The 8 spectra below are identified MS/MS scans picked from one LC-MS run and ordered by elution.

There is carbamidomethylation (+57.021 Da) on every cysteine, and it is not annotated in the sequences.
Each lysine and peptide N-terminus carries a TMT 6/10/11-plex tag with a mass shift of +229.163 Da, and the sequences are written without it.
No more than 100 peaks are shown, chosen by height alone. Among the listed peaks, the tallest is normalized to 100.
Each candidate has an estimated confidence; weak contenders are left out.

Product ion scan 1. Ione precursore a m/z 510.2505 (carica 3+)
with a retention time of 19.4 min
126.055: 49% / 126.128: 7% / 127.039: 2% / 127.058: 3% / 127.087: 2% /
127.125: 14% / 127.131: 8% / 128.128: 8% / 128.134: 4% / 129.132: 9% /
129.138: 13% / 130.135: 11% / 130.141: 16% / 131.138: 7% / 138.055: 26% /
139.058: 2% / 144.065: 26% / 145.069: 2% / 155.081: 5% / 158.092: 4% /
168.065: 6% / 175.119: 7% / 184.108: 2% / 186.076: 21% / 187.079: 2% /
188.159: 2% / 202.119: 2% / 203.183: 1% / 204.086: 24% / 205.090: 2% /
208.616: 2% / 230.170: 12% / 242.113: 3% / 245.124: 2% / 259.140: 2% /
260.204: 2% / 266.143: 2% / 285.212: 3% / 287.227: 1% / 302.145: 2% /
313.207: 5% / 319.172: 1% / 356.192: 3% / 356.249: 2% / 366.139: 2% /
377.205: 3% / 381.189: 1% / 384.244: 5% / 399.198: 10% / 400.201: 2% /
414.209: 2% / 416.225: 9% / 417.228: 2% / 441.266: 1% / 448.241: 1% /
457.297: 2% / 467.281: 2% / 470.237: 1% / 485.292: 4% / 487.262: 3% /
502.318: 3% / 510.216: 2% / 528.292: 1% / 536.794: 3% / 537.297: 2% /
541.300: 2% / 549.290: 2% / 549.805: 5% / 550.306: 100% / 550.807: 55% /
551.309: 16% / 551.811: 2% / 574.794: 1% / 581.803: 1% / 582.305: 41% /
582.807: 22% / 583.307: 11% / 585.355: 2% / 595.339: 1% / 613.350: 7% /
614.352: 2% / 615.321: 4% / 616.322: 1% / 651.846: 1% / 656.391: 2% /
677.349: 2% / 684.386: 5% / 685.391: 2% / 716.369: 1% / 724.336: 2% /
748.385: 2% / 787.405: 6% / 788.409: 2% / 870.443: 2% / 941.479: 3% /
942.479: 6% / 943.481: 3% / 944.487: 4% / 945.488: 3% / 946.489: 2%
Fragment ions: 175.12: y_1+, 319.17: y_3+, 416.23: y_4+, 208.62: y_4++, 487.26: y_5+, 615.32: y_6+, 716.37: y_7+, 787.41: y_8+, 377.21: b_1+, 448.24: b_2+, 549.29: b_3+, 677.35: b_4+, 748.39: b_5+, 158.09: y_1-NH3+, 245.12: y_2-NH3+, 302.15: y_3-NH3+, 399.20: y_4-NH3+, 470.24: y_5-NH3+, 384.24: b_2-CH4SO+, 485.29: b_3-CH4SO+, 613.35: b_4-CH4SO+, 684.39: b_5-CH4SO+, 138.06: ox HexNAc fragment, 144.07: ox HexNAc fragment, 168.07: ox HexNAc-2H2O, 186.08: ox HexNAc-H2O, 204.09: ox HexNAc, 366.14: ox HexHexNAc, 582.31: Y0++, 127.09: internal PG-CO, 155.08: internal PG, 242.11: internal PGS, 230.17: whole tag, 126.13: reporter, 127.13: reporter, 127.13: reporter, 128.13: reporter, 128.13: reporter, 129.13: reporter, 129.14: reporter, 130.14: reporter, 130.14: reporter, 131.14: reporter, 139.06: ox HexNAc fragment 13C, 145.07: ox HexNAc fragment 13C, 187.08: ox HexNAc-H2O 13C, 205.09: ox HexNAc 13C, 400.20: y_4-NH3+ 13C, 417.23: y_4+ 13C, 582.81: Y0++ 13C, 583.31: Y0++ 13C2, 614.35: b_4-CH4SO+ 13C, 616.32: y_6+ 13C, 685.39: b_5-CH4SO+ 13C, 788.41: y_8+ 13C
Peptide: M(ox)ATQAPGSR with O-linked sugar of composition HexNAc1Hex1 (+365.132 Da) (unlocalised)
Assignment confidence: 0.90

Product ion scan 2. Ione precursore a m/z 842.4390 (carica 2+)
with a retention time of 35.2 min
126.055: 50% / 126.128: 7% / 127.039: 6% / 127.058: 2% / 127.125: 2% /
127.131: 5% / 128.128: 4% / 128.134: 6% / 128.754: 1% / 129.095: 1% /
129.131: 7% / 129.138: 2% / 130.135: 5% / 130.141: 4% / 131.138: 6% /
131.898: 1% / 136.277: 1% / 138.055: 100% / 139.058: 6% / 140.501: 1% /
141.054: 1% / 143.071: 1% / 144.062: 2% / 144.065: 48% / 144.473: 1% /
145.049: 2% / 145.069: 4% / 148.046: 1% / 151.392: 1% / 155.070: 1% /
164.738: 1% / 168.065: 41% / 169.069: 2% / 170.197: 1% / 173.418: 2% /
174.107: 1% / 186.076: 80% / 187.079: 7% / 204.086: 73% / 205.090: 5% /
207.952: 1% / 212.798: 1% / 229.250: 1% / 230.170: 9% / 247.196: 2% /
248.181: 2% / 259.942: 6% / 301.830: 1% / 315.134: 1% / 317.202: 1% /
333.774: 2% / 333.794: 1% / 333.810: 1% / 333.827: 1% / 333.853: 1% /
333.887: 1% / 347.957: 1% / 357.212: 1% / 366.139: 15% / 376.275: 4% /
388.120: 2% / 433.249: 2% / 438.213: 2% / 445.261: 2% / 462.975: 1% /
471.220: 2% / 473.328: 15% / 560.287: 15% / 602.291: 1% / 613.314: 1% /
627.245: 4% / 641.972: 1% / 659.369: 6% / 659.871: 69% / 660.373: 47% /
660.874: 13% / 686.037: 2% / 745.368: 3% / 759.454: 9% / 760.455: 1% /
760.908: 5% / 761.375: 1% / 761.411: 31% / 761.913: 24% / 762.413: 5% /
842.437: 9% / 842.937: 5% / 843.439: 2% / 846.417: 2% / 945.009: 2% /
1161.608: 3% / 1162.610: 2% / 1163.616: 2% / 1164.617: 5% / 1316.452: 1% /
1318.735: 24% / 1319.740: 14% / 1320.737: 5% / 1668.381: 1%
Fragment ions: 376.28: y_1+, 473.33: y_2+, 759.45: y_5+, 317.20: b_1+, 445.26: b_3+, 560.29: b_4+, 745.37: b_6+, 846.42: b_7+, 138.06: ox HexNAc fragment, 144.07: ox HexNAc fragment, 168.07: ox HexNAc-2H2O, 186.08: ox HexNAc-H2O, 204.09: ox HexNAc, 366.14: ox HexHexNAc, 659.87: Y0++, 761.41: Y1++, 1318.74: Y0+, 842.44: prec++, 230.17: whole tag, 126.13: reporter, 127.13: reporter, 127.13: reporter, 128.13: reporter, 128.13: reporter, 129.13: reporter, 129.14: reporter, 130.14: reporter, 130.14: reporter, 131.14: reporter, 139.06: ox HexNAc fragment 13C, 145.07: ox HexNAc fragment 13C, 169.07: ox HexNAc-2H2O 13C, 187.08: ox HexNAc-H2O 13C, 205.09: ox HexNAc 13C, 660.37: Y0++ 13C, 660.87: Y0++ 13C2, 760.46: y_5+ 13C, 761.91: Y1++ 13C, 762.41: Y1++ 13C2, 842.94: prec++ 13C, 843.44: prec++ 13C2, 1319.74: Y0+ 13C, 1320.74: Y0+ 13C2
Peptide: SGADGQTPK and O-linked sugar of composition HexNAc1Hex1 (+365.132 Da), position not fixed by the fragments
Assignment confidence: 0.90

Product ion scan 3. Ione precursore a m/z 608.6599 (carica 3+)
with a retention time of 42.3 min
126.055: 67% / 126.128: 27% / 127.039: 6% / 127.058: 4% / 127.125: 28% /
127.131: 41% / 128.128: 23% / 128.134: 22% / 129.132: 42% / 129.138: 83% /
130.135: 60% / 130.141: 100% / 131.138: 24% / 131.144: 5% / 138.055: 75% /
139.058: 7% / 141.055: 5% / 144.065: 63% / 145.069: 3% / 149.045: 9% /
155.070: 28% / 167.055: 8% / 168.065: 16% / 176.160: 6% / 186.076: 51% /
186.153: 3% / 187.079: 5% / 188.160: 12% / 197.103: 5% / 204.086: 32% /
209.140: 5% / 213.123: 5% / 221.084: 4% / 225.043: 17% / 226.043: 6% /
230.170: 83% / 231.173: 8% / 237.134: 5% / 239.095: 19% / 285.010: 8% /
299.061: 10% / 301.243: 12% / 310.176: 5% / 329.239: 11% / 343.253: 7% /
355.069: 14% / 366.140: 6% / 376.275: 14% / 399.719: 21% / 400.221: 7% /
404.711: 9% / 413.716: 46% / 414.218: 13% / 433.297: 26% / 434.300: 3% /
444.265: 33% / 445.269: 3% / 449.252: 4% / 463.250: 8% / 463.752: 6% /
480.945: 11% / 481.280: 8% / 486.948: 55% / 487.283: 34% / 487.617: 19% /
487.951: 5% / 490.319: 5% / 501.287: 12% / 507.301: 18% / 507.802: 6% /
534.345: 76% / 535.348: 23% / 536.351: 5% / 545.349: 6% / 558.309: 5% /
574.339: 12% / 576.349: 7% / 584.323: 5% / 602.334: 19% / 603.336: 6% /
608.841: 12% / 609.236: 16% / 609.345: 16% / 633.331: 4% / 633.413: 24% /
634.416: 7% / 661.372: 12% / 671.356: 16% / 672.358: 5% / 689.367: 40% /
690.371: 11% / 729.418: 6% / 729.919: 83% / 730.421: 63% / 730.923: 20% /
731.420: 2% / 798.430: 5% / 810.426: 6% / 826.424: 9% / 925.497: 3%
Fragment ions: 376.28: y_1+, 433.30: y_2+, 534.35: y_3+, 633.41: y_4+, 329.24: b_1+, 444.27: b_2+, 501.29: b_3+, 602.33: b_4+, 689.37: b_5+, 826.42: b_6+, 413.72: b_6++, 925.50: b_7+, 463.25: b_7++, 584.32: b_4-H2O+, 671.36: b_5-H2O+, 404.71: b_6-H2O++, 301.24: a_1+, 574.34: a_4+, 661.37: a_5+, 798.43: a_6+, 138.06: ox HexNAc fragment, 144.07: ox HexNAc fragment, 168.07: ox HexNAc-2H2O, 186.08: ox HexNAc-H2O, 204.09: ox HexNAc, 366.14: ox HexHexNAc, 486.95: Y0+++, 729.92: Y0++, 209.14: internal HV-CO, 237.13: internal HV, 230.17: whole tag, 126.13: reporter, 127.13: reporter, 127.13: reporter, 128.13: reporter, 128.13: reporter, 129.13: reporter, 129.14: reporter, 130.14: reporter, 130.14: reporter, 131.14: reporter, 131.14: reporter, 139.06: ox HexNAc fragment 13C, 145.07: ox HexNAc fragment 13C, 187.08: ox HexNAc-H2O 13C, 231.17: whole tag 13C, 414.22: b_6++ 13C, 434.30: y_2+ 13C, 445.27: b_2+ 13C, 463.75: b_7++ 13C, 487.28: Y0+++ 13C, 487.62: Y0+++ 13C2, 487.95: Y0+++ 13C3, 535.35: y_3+ 13C, 536.35: y_3+ 13C2, 603.34: b_4+ 13C, 634.42: y_4+ 13C, 672.36: b_5-H2O+ 13C, 690.37: b_5+ 13C, 730.42: Y0++ 13C, 730.92: Y0++ 13C2, 731.42: Y0++ 13C3
Peptide: VDGTSHVTGK with O-linked sugar of composition HexNAc1Hex1 (+365.132 Da) (unlocalised)
Assignment confidence: 0.90

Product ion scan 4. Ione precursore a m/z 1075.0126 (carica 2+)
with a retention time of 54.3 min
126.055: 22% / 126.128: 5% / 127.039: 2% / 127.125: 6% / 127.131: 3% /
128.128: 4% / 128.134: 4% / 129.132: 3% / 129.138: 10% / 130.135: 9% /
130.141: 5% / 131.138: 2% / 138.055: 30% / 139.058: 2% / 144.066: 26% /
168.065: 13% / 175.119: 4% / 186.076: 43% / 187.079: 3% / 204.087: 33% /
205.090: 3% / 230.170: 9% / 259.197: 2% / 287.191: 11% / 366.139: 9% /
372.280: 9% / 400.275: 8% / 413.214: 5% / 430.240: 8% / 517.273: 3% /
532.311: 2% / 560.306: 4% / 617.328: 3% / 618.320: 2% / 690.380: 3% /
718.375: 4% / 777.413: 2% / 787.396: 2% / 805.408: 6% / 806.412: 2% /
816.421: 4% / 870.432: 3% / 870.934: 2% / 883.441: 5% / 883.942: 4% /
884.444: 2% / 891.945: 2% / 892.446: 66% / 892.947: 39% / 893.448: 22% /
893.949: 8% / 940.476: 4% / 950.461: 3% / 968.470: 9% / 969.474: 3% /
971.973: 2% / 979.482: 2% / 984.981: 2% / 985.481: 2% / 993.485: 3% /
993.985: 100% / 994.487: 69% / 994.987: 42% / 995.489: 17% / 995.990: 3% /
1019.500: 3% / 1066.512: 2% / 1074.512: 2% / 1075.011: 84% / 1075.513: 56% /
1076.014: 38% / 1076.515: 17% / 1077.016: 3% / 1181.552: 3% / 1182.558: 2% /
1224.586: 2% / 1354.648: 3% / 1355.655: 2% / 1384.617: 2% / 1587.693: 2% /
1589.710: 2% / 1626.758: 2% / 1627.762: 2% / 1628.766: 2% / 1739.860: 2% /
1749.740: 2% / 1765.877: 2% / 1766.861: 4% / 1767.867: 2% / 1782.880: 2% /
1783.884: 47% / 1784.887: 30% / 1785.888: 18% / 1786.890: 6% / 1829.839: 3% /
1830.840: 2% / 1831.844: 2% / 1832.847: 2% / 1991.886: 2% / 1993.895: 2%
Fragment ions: 175.12: y_1+, 430.24: y_4+, 517.27: y_5+, 618.32: y_6+, 816.42: y_8+, 979.48: y_9+, 1066.51: y_10+, 1224.59: y_12+, 1384.62: y_13+, 287.19: b_1+, 400.28: b_2+, 560.31: b_3+, 617.33: b_4+, 718.38: b_5+, 805.41: b_6+, 968.47: b_7+, 1354.65: b_11+, 413.21: y_4-NH3+, 787.40: b_6-H2O+, 950.46: b_7-H2O+, 259.20: a_1+, 372.28: a_2+, 532.31: a_3+, 690.38: a_5+, 777.41: a_6+, 940.48: a_7+, 138.06: ox HexNAc fragment, 144.07: ox HexNAc fragment, 168.07: ox HexNAc-2H2O, 186.08: ox HexNAc-H2O, 204.09: ox HexNAc, 366.14: ox HexHexNAc, 892.45: Y0++, 993.99: Y1++, 1783.88: Y0+, 1075.01: prec++, 230.17: whole tag, 126.13: reporter, 127.13: reporter, 127.13: reporter, 128.13: reporter, 128.13: reporter, 129.13: reporter, 129.14: reporter, 130.14: reporter, 130.14: reporter, 131.14: reporter, 139.06: ox HexNAc fragment 13C, 187.08: ox HexNAc-H2O 13C, 205.09: ox HexNAc 13C, 806.41: b_6+ 13C, 892.95: Y0++ 13C, 893.45: Y0++ 13C2, 893.95: Y0++ 13C3, 969.47: b_7+ 13C, 994.49: Y1++ 13C, 994.99: Y1++ 13C2, 995.49: Y1++ 13C3, 1075.51: prec++ 13C, 1076.01: prec++ 13C2, 1076.52: prec++ 13C3, 1355.66: b_11+ 13C, 1784.89: Y0+ 13C, 1785.89: Y0+ 13C2, 1786.89: Y0+ 13C3
Peptide: GICGTSYPTTSPGTR with O-linked sugar of composition HexNAc1Hex1 (+365.132 Da) (unlocalised)
Assignment confidence: 0.90

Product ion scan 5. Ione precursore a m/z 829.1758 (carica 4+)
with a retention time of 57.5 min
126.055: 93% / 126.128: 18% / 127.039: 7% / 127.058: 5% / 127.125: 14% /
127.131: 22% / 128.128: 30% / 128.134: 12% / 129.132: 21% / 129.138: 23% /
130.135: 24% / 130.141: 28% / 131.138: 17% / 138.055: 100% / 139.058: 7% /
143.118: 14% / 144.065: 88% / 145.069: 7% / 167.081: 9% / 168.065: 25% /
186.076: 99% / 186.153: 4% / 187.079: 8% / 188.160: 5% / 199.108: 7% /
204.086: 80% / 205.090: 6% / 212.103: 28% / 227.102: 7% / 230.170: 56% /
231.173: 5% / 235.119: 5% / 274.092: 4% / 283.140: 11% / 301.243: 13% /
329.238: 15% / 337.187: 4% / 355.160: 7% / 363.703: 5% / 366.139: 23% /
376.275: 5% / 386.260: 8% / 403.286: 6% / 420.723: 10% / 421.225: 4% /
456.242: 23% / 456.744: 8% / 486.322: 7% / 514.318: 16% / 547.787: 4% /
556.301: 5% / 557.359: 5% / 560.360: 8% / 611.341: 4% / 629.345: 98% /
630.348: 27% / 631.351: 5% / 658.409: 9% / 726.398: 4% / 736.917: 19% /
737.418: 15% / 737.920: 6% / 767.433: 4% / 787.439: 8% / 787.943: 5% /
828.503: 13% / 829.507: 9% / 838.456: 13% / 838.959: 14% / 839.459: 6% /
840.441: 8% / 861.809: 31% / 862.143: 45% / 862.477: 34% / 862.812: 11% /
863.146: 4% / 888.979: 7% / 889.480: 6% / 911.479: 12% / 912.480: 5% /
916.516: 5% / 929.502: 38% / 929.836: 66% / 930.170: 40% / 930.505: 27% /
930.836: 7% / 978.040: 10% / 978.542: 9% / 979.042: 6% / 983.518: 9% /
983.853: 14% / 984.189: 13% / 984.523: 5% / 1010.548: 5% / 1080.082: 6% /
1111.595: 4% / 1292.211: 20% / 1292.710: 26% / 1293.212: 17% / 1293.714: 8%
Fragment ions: 376.28: y_1+, 560.36: y_3+, 736.92: y_11++, 787.44: y_12++, 978.04: y_16++, 329.24: b_1+, 386.26: b_2+, 514.32: b_3+, 629.35: b_4+, 726.40: b_5+, 840.44: b_6+, 911.48: b_7+, 1010.55: b_8+, 1111.60: b_9+, 301.24: a_1+, 486.32: a_3+, 138.06: ox HexNAc fragment, 144.07: ox HexNAc fragment, 168.07: ox HexNAc-2H2O, 186.08: ox HexNAc-H2O, 204.09: ox HexNAc, 366.14: ox HexHexNAc, 861.81: Y0+++, 1292.21: Y0++, 199.11: internal TP, 212.10: internal PN, 227.10: internal PE, 283.14: internal PNA, 355.16: internal PEQ, 230.17: whole tag, 126.13: reporter, 127.13: reporter, 127.13: reporter, 128.13: reporter, 128.13: reporter, 129.13: reporter, 129.14: reporter, 130.14: reporter, 130.14: reporter, 131.14: reporter, 139.06: ox HexNAc fragment 13C, 145.07: ox HexNAc fragment 13C, 187.08: ox HexNAc-H2O 13C, 205.09: ox HexNAc 13C, 231.17: whole tag 13C, 630.35: b_4+ 13C, 631.35: b_4+ 13C2, 737.42: y_11++ 13C, 737.92: y_11++ 13C2, 787.94: y_12++ 13C, 862.14: Y0+++ 13C, 862.48: Y0+++ 13C2, 862.81: Y0+++ 13C3, 912.48: b_7+ 13C, 978.54: y_16++ 13C, 979.04: y_16++ 13C2, 1292.71: Y0++ 13C, 1293.21: Y0++ 13C2, 1293.71: Y0++ 13C3
Peptide: VGQDPNAVTPEQLTTSRPSK, carrying O-linked sugar of composition HexNAc2Hex2 (+730.264 Da) at an undetermined site
Assignment confidence: 0.90

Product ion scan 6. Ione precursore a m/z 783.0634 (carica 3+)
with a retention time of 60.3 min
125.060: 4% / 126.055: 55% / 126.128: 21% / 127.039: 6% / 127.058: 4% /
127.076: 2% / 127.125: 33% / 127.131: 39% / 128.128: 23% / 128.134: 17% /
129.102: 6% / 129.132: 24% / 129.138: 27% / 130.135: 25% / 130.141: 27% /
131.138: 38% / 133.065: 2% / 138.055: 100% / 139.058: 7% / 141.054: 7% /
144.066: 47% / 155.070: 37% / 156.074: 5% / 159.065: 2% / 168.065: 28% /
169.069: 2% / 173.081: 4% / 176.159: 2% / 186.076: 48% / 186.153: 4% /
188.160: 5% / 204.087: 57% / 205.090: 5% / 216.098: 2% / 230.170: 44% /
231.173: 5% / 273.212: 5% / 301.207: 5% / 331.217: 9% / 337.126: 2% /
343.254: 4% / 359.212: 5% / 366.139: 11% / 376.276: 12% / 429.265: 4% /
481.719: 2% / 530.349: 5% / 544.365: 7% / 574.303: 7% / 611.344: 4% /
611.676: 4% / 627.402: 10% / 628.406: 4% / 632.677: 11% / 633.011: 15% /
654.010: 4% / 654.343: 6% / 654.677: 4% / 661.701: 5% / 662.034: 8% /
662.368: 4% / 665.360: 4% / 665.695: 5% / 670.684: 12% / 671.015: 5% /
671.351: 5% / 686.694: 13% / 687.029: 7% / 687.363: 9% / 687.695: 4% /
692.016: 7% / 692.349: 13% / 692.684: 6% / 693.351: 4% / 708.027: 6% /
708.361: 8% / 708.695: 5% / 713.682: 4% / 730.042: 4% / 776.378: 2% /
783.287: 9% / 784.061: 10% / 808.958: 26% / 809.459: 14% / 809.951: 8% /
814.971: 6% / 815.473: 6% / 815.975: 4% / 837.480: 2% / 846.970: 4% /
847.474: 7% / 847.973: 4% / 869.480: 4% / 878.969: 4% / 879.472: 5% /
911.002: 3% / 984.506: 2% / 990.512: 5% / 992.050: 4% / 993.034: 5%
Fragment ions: 376.28: y_1+, 530.35: y_3+, 627.40: y_4+, 301.21: b_1+, 429.27: b_2+, 776.38: b_5+, 990.51: b_7+, 273.21: a_1+, 138.06: ox HexNAc fragment, 144.07: ox HexNAc fragment, 168.07: ox HexNAc-2H2O, 186.08: ox HexNAc-H2O, 204.09: ox HexNAc, 366.14: ox HexHexNAc, 808.96: Y0++, 216.10: internal QS, 230.17: whole tag, 126.13: reporter, 127.13: reporter, 127.13: reporter, 128.13: reporter, 128.13: reporter, 129.13: reporter, 129.14: reporter, 130.14: reporter, 130.14: reporter, 131.14: reporter, 139.06: ox HexNAc fragment 13C, 169.07: ox HexNAc-2H2O 13C, 205.09: ox HexNAc 13C, 231.17: whole tag 13C, 628.41: y_4+ 13C, 809.46: Y0++ 13C
Peptide: AQSMETLPPGK and O-linked sugar of composition HexNAc2Hex2 (+730.264 Da), position not fixed by the fragments
Assignment confidence: 0.90

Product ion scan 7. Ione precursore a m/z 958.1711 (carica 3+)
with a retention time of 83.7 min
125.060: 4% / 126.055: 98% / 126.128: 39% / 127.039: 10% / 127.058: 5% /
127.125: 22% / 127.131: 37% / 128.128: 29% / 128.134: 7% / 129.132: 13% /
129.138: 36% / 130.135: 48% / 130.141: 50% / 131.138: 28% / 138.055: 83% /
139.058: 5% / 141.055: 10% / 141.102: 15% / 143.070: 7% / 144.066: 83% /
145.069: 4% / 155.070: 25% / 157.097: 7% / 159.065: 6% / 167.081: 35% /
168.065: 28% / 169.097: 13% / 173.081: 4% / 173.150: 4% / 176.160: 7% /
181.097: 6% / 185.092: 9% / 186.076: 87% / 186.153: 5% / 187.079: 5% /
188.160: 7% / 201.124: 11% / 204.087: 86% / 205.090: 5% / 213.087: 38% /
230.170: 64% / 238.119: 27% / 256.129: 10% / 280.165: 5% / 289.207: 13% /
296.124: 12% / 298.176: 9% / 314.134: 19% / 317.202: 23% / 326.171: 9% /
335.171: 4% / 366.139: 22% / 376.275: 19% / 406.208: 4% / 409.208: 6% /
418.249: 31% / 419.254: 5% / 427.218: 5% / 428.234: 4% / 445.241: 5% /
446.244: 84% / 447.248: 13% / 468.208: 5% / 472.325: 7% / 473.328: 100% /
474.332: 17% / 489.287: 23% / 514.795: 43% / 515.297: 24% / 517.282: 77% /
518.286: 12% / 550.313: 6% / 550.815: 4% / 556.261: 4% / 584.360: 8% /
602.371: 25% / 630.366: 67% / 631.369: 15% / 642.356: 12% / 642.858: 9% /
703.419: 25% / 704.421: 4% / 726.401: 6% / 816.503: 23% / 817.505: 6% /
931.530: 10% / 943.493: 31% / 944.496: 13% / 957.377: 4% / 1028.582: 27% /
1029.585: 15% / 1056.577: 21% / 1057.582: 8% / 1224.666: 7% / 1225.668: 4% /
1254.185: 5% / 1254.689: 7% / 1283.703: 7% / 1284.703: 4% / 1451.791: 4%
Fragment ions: 376.28: y_1+, 473.33: y_2+, 602.37: y_3+, 703.42: y_4+, 816.50: y_5+, 931.53: y_6+, 1028.58: y_7+, 514.80: y_7++, 550.31: y_8++, 1283.70: y_10+, 642.36: y_10++, 1451.79: y_12+, 726.40: y_12++, 317.20: b_1+, 446.24: b_2+, 517.28: b_3+, 630.37: b_4+, 943.49: b_7+, 1056.58: b_8+, 1224.67: b_10+, 584.36: y_3-H2O+, 428.23: b_2-H2O+, 289.21: a_1+, 418.25: a_2+, 489.29: a_3+, 138.06: ox HexNAc fragment, 144.07: ox HexNAc fragment, 168.07: ox HexNAc-2H2O, 186.08: ox HexNAc-H2O, 204.09: ox HexNAc, 366.14: ox HexHexNAc, 1254.19: Y0++, 141.10: internal PA-CO, 157.10: internal PS-CO, 167.08: internal PS-H2O, 169.10: internal PA, 185.09: internal PS, 213.09: internal PD, 238.12: internal APS-H2O, 256.13: internal APS, 296.12: internal PTD-H2O, 314.13: internal PTD, 326.17: internal DLP, 427.22: internal LPTD, 468.21: internal PSAPD, 556.26: internal PDLTE, 230.17: whole tag, 126.13: reporter, 127.13: reporter, 127.13: reporter, 128.13: reporter, 128.13: reporter, 129.13: reporter, 129.14: reporter, 130.14: reporter, 130.14: reporter, 131.14: reporter, 139.06: ox HexNAc fragment 13C, 145.07: ox HexNAc fragment 13C, 187.08: ox HexNAc-H2O 13C, 205.09: ox HexNAc 13C, 419.25: a_2+ 13C, 447.25: b_2+ 13C, 474.33: y_2+ 13C, 515.30: y_7++ 13C, 518.29: b_3+ 13C, 550.82: y_8++ 13C, 631.37: b_4+ 13C, 642.86: y_10++ 13C, 704.42: y_4+ 13C, 817.51: y_5+ 13C, 944.50: b_7+ 13C, 1029.59: y_7+ 13C, 1057.58: b_8+ 13C, 1225.67: b_10+ 13C, 1254.69: Y0++ 13C, 1284.70: y_10+ 13C
Peptide: SEALPTDLPAPSAPDLTEPK with O-linked sugar of composition HexNAc1Hex1 (+365.132 Da) (unlocalised)
Assignment confidence: 0.90

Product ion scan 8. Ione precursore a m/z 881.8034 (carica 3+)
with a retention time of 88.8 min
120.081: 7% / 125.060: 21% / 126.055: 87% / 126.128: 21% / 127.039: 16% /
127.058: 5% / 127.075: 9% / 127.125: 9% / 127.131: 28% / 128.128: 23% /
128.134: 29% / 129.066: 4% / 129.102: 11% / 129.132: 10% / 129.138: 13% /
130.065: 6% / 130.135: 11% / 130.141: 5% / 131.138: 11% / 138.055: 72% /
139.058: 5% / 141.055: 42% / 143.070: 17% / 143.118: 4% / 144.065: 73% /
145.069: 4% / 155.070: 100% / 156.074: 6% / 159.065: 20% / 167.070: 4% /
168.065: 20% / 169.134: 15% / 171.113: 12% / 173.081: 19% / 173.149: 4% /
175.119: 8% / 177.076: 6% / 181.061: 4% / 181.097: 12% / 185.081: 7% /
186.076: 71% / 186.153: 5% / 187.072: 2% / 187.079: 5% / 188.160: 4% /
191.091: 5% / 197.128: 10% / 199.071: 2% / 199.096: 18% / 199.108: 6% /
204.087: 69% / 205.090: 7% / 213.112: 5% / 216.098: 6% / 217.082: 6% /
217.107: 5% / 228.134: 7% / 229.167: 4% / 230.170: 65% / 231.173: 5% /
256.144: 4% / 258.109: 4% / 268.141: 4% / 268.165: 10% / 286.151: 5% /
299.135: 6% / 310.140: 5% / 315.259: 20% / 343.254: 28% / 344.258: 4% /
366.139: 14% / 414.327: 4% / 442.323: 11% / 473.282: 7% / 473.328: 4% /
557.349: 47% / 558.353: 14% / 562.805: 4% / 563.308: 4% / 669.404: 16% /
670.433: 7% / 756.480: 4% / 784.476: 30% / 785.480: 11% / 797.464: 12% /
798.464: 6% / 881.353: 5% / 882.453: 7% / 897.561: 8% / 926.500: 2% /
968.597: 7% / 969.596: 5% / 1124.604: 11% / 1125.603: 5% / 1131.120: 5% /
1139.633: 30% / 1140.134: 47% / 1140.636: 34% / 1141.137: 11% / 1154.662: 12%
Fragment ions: 175.12: y_1+, 473.28: y_4+, 669.40: y_6+, 797.46: y_8+, 926.50: y_9+, 1124.60: y_11+, 562.81: y_11++, 343.25: b_1+, 442.32: b_2+, 557.35: b_3+, 670.43: b_4+, 784.48: b_5+, 897.56: b_6+, 968.60: b_7+, 1154.66: b_9+, 286.15: y_2-NH3+, 315.26: a_1+, 414.33: a_2+, 756.48: a_5+, 138.06: ox HexNAc fragment, 144.07: ox HexNAc fragment, 168.07: ox HexNAc-2H2O, 186.08: ox HexNAc-H2O, 204.09: ox HexNAc, 366.14: ox HexHexNAc, 1139.63: Y0++, 129.07: internal AG, 143.12: internal VA-CO, 169.13: internal PV-CO, 171.11: internal VA, 181.10: internal PT-H2O, 187.07: internal GE, 197.13: internal PV, 199.11: internal PT, 228.13: internal LN, 258.11: internal AGE, 268.17: internal APV, 230.17: whole tag, 126.13: reporter, 127.13: reporter, 127.13: reporter, 128.13: reporter, 128.13: reporter, 129.13: reporter, 129.14: reporter, 130.14: reporter, 130.14: reporter, 131.14: reporter, 139.06: ox HexNAc fragment 13C, 145.07: ox HexNAc fragment 13C, 187.08: ox HexNAc-H2O 13C, 205.09: ox HexNAc 13C, 231.17: whole tag 13C, 344.26: b_1+ 13C, 558.35: b_3+ 13C, 563.31: y_11++ 13C, 785.48: b_5+ 13C, 798.46: y_8+ 13C, 969.60: b_7+ 13C, 1125.60: y_11+ 13C, 1140.13: Y0++ 13C, 1140.64: Y0++ 13C2, 1141.14: Y0++ 13C3
Peptide: LVDLNLAGEPT(O-HexNAc1Hex1)EGAPVAVQR
Assignment confidence: 0.90
Precursor mass error: +1.1 ppm
Share of listed intensity explained: 69%
Protein match: Frizzled-3 (FZD3, Q9NPG1)
Position in protein: 140-159

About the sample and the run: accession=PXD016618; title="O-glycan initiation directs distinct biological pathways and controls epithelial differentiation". Sample organism: Homo sapiens. The study asks which biological pathways depend on each of the three main O-glycan initiating enzymes (GalNAc-T1, T2, T3) in keratinocytes. Isogenic HaCaT knockout lines were compared with wild type using transcriptomics, phosphoproteomics and differential O-glycoproteomics. These runs are high pH fractions of one TMT10plex-labelled mix of wild type and knockout clones, enriched for O-glycopeptides by Jacalin lectin. Recorded for this sample: run type: fraction series; strain: HaCaT; material: keratinocyte cell line; extract: Jacalin lectin enriched desialylated O-glycopeptides; method: TMT10plex, Orbitrap Fusion, HCD/ETD; mixed conditions: wild type, GALNT1 knockout, GALNT2 knockout, GALNT3 knockout (three clones each); fraction: high pH fraction 4. Proteins were proteolysed with trypsin.